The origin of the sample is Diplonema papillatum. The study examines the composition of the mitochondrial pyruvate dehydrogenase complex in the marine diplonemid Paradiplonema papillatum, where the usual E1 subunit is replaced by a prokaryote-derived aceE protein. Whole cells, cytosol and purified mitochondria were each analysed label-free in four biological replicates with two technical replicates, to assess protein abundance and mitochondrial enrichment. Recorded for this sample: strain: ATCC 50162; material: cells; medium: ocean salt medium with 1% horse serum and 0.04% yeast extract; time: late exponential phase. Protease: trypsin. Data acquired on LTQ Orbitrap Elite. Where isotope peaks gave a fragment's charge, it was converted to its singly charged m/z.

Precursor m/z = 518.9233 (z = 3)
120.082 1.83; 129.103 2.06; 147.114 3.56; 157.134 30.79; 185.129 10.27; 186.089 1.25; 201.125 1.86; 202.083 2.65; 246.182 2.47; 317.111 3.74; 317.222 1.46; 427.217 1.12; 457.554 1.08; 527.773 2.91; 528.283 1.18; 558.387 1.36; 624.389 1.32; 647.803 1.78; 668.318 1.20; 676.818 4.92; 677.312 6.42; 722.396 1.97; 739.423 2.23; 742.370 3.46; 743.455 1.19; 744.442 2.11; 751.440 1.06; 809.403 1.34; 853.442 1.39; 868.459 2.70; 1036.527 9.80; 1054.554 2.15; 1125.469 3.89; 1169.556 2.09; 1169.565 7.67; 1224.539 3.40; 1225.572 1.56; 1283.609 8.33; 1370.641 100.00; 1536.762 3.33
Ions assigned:
147.114,y1
246.182,y2
317.222,y3
624.389,y5
739.423,y6
868.459,y7
527.773,y8++
1169.556,y9
1283.609,y10
1370.641,y11
457.554,y11+++
742.370,y12++
185.129,b2
1125.469,b9
129.103,y1-H2O
722.396,y6-NH3
1036.527,y8-H2O
676.818,y11-H2O++
677.312,y11-NH3++
157.134,a2
201.125,int. IS
202.083,int. SN
317.111,int. SND
Sequence: AISNDWEDH(+57.02)LAVK (prob. 75%); or none of these (prob. 25%)
Measured neutral mass: 1553.748 Da